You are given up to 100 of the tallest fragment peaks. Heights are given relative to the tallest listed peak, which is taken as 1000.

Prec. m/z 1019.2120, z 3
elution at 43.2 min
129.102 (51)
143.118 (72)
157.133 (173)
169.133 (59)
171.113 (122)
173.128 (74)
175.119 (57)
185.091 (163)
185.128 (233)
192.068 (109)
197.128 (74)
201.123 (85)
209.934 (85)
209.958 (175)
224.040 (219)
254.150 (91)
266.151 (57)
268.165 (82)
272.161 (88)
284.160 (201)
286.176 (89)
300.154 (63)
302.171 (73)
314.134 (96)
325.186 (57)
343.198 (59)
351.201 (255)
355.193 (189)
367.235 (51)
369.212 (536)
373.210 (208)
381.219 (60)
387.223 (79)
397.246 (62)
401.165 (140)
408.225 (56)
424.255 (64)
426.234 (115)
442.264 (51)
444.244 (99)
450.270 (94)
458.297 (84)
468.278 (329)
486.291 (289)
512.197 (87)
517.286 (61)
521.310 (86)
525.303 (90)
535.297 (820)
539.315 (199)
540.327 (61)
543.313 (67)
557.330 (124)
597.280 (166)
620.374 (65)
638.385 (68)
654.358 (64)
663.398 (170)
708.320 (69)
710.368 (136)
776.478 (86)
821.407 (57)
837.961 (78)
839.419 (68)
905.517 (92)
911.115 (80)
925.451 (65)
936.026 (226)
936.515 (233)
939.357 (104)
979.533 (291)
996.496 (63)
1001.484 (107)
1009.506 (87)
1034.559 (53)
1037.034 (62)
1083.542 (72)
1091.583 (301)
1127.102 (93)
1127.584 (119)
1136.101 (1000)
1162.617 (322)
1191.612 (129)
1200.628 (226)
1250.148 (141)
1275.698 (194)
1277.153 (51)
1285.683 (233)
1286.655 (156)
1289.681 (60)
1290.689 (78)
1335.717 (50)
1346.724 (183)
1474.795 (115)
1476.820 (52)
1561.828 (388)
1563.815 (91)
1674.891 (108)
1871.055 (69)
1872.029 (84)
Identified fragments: y1-H2O = 129.102, int. VA-CO = 143.118, a2 = 157.133, int. PV-CO = 169.133, int. VA = 171.113, int. TV-CO = 173.128, int. SP = 185.091, b2 = 185.128, int. PV = 197.128, int. TV = 201.123, int. TVA-H2O = 254.150, int. SPV-H2O = 266.151, b3-H2O = 268.165, int. TVA = 272.161, int. SPV = 284.160, b3 = 286.176, int. AVE = 300.154, int. TTV = 302.171, int. PTD = 314.134, b4-H2O = 369.212, int. TTVA = 373.210, y3 = 381.219, b4 = 387.223, int. SPVI = 397.246, int. PTDS = 401.165, a5 = 458.297, b5-H2O = 468.278, b5 = 486.291, int. PVISQ = 525.303, y5 = 535.297, b6-H2O = 539.315, b6 = 557.330, b7-H2O = 638.385, y6 = 663.398, y7 = 776.478, y16++ = 837.961, y8 = 905.517, y18++ = 936.026, y19++ = 979.533, y9 = 1034.559, y20++ = 1037.034, y10 = 1091.583, y22-H2O++ = 1127.102, y22-NH3++ = 1127.584, y22++ = 1136.101, y11 = 1162.617, y23-H2O++ = 1191.612, y23++ = 1200.628, y24++ = 1250.148, y12 = 1275.698, y25-NH3++ = 1277.153, y25++ = 1285.683, y13 = 1346.724, y14 = 1474.795, y15 = 1561.828, b16-H2O = 1563.815, y16 = 1674.891, y18 = 1871.055
Peptide call: AITTVAVEPTDSPVISQALAGEELKPGPHK (confidence 99%)
Modifications: none
Molecular formula: C135H223N35O45
Matched intensity: 71%
Observed mass: 3054.614 Da
Stretches of unproven order: A1-I2, P9-T10, P13-V14, P26-G27, P28-K30

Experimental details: Digestion protease: trypsin. Mass spectrometer used: Q Exactive HF.